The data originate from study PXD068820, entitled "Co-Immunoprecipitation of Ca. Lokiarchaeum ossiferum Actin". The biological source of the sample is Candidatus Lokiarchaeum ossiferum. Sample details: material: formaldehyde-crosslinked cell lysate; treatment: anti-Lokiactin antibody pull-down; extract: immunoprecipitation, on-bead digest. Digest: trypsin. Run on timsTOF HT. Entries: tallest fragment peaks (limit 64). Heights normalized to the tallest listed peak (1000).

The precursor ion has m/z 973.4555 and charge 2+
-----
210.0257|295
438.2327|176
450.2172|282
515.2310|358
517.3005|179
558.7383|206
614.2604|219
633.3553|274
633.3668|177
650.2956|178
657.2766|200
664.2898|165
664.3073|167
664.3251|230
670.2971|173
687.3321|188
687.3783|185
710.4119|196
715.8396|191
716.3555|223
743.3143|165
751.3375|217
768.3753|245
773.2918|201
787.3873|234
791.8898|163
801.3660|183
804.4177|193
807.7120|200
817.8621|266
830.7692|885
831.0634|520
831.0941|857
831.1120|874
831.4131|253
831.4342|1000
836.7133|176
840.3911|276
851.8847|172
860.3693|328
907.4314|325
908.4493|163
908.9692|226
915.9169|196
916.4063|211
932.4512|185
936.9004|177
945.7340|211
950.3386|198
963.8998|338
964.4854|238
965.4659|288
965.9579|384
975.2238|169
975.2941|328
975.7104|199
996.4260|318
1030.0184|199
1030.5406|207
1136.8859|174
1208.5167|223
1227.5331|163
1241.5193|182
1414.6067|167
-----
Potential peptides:
* LISFATSETGMGSDVAGM[+15.9949]R (90%)
PTMs: oxidation on M18
Theoretical neutral mass: 1944.8921 Da
Precursor mass error: +2.2 ppm
Backbone bonds with an ion: 8 of 18
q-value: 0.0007
Source protein: Crotonobetainyl-CoA reductase (NEF87_000329, A0ABY6HN94)
Residues: 120-138
Organism: Candidatus Lokiarchaeum
Stretches of unproven order: S3-F4, S7-T9, G10-G12, D14-V15, A16-R19
Annotation: 450.2172: y4, 633.3553: b6, 657.2766: y13^2+, 664.3073: y6, 743.3143: y15^2+, 751.3375: y7, 831.4342: b8-H2O, 860.3693: y17^2+, 996.4260: y10, 1208.5167: y12-H2O, 1414.6067: y14